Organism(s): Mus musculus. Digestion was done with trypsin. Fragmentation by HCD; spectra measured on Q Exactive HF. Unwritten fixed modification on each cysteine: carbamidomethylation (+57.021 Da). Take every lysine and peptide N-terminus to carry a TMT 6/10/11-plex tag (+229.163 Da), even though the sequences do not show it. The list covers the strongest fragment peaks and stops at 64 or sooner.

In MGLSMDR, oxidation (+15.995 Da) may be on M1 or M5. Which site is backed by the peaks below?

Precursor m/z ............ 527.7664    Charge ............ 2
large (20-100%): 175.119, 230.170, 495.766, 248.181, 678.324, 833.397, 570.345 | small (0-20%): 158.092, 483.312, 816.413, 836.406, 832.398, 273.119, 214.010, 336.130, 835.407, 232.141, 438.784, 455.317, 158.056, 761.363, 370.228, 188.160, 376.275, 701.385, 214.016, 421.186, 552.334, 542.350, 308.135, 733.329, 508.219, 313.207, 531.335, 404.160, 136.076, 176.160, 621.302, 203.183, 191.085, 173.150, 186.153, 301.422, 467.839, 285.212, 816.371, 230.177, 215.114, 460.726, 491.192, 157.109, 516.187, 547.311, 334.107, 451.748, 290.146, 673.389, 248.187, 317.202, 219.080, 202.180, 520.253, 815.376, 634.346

The modification is placed on M1, which gives M(ox)GLSMDR. y3 at 421.186, y4 at 508.219 and y6 at 678.324: consistent with M1, not with M5.

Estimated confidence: secure, 99%
Peaks accounted for:
  175.119 y1
  290.146 y2
  421.186 y3
  508.219 y4
  621.302 y5
  678.324 y6
  547.311 b3
  634.346 b4
  157.109 y1-H2O
  158.092 y1-NH3
  273.119 y2-NH3
  404.160 y3-NH3
  491.192 y4-NH3
  370.228 b2-CH4SO
  483.312 b3-CH4SO
  570.345 b4-CH4SO
  701.385 b5-CH4SO
  816.413 b6-CH4SO
  495.766 prec-CH4SO++
  334.107 SMD internal
  230.170 intact tag